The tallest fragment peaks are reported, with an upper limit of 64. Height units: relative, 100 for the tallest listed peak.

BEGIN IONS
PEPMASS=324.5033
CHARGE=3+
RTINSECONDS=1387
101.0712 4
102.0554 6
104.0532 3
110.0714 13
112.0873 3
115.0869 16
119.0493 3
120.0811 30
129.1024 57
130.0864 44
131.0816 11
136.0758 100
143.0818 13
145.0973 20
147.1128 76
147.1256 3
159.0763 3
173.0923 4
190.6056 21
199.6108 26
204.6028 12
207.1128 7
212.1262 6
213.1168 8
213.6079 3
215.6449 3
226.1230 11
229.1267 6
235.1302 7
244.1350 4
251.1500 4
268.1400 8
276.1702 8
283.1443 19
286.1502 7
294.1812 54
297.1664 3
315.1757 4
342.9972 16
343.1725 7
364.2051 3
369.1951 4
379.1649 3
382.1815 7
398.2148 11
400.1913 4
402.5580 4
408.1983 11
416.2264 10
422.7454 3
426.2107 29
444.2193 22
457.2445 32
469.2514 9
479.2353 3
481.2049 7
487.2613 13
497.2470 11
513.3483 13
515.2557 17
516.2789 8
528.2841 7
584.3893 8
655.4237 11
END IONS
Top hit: ERGTAYFK (prob. 0.99)
Chemical formula: C44H66N12O13
Theoretical neutral mass: 970.4872 Da
Precursor mass error: +0.9 ppm
From protein: Peptidyl-prolyl cis-trans isomerase FKBP4 (Fkbp4, P30416)
Location: 275-282
Observed mass: 970.488 Da
Residues the ladder does not order: E1-R2
Fragment matches:
147.11 y1
294.18 y2
457.24 y3
229.13 y3^2
528.28 y4
286.15 b2
343.17 b3
444.22 b4
515.26 b5
129.10 y1-H2O
130.09 y1-NH3
276.17 y2-H2O
268.14 b2-H2O
426.21 b4-H2O
213.61 b4-H2O^2
497.25 b5-H2O
102.06 a1
315.18 a3
416.23 a4
487.26 a5
131.08 int. GT-CO
145.10 int. TA-CO
159.08 int. GT
173.09 int. TA
112.09 imm(R-NH3)
120.08 imm(F)
136.08 imm(Y)

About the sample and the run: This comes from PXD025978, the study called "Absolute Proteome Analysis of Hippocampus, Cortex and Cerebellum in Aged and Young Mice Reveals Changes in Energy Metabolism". Sample organism: Mus musculus. Proteins were subjected to digestion with trypsin. Which instrument and fragmentation? Q Exactive HF and HCD.